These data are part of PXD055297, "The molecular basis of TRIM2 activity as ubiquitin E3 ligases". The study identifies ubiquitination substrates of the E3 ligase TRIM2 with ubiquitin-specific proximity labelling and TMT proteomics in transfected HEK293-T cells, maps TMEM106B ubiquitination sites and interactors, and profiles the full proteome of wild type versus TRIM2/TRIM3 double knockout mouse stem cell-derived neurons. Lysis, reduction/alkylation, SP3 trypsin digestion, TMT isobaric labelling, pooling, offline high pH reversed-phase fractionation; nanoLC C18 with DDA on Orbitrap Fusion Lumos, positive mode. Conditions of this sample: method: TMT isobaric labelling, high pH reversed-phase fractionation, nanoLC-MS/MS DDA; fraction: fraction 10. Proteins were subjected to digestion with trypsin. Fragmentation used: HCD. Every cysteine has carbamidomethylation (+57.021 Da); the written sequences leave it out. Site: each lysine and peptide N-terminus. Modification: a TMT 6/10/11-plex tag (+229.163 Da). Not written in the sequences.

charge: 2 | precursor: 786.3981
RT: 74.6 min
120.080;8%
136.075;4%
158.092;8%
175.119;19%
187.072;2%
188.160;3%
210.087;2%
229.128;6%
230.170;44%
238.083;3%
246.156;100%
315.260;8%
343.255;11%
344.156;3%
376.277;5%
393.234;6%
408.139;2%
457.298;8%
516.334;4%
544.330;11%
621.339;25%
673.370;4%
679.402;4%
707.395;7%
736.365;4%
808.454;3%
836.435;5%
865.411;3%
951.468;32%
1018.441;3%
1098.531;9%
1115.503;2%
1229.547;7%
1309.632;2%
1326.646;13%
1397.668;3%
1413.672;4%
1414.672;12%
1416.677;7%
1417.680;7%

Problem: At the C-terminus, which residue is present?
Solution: Arginine, i.e. R.

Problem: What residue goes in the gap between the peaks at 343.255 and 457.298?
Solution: Observed 114.043, residue mass 114.043, matched to asparagine (N).

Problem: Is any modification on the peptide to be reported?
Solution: No, there is none to report.

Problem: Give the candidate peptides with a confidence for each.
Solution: LNSYEDFLDAR (confidence 0.99)

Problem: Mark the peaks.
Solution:
y1: 175.119
y2: 246.156
y5: 621.339
y6: 736.365
y7: 865.411
y9: 1115.503
y10: 1229.547
b1: 343.255
b2: 457.298
b3: 544.330
b4: 707.395
b5: 836.435
b6: 951.468
b7: 1098.531
b9: 1326.646
b10: 1397.668
y1-NH3: 158.092
y2-NH3: 229.128
y3-NH3: 344.156
b9-NH3: 1309.632
a1: 315.260
a3: 516.334
a4: 679.402
int DA: 187.072
int YED: 408.139
imm. F: 120.080
imm. Y: 136.075
whole tag: 230.170

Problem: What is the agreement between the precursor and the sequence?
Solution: m/z calculated: 786.3988. Resulting error: -0.9 ppm.

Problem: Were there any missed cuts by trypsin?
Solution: No.

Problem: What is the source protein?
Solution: Leucyl-cystinyl aminopeptidase (Lnpep, Q8C129, Mus musculus), residues 505 to 515.

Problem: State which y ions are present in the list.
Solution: y1, y2, y5, y6, y7, y9 and y10.